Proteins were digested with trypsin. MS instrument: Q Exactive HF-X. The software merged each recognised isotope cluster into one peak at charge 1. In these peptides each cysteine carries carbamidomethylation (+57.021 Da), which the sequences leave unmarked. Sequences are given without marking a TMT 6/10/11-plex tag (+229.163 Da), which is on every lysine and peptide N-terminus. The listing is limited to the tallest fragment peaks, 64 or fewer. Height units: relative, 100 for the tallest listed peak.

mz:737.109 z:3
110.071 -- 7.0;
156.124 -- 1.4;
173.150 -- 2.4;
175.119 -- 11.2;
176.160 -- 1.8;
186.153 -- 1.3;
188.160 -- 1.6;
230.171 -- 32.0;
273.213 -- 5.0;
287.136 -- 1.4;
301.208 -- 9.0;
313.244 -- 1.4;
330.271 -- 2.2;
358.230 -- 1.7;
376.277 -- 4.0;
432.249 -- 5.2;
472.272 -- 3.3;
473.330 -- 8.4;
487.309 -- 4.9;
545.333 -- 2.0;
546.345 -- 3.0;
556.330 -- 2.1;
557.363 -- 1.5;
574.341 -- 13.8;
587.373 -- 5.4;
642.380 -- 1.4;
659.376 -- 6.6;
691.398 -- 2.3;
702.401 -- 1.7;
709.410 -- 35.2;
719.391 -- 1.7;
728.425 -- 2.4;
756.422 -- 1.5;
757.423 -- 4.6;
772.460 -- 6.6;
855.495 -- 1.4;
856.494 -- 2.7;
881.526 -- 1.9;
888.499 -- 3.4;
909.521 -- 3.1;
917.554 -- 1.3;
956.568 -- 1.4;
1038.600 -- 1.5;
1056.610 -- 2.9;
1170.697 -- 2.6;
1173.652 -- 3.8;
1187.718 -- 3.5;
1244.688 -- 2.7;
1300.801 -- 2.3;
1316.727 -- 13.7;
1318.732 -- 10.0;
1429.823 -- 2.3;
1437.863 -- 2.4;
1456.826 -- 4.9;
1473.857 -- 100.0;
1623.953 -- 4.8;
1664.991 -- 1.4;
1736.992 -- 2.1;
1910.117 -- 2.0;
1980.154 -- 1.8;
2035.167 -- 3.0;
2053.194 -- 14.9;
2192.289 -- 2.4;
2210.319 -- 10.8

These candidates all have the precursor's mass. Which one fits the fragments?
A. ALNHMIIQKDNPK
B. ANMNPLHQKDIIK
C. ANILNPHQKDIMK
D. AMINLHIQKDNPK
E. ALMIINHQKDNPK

D, peptide AMINLHIQKDNPK.

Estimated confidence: 0.99
Assignments: y1 at 376.277, y2 at 473.330, y3 at 587.373, y4 at 702.401, y6 at 1187.718, y7 at 1300.801, y8 at 1437.863, y10 at 1664.991, b1 at 301.208, b2 at 432.249, b3 at 545.333, b4 at 659.376, b5 at 772.460, b6 at 909.521, b11 at 1736.992, y6-NH3 at 1170.697, a1 at 273.213, a6 at 881.526, immonium H at 110.071, whole tag at 230.171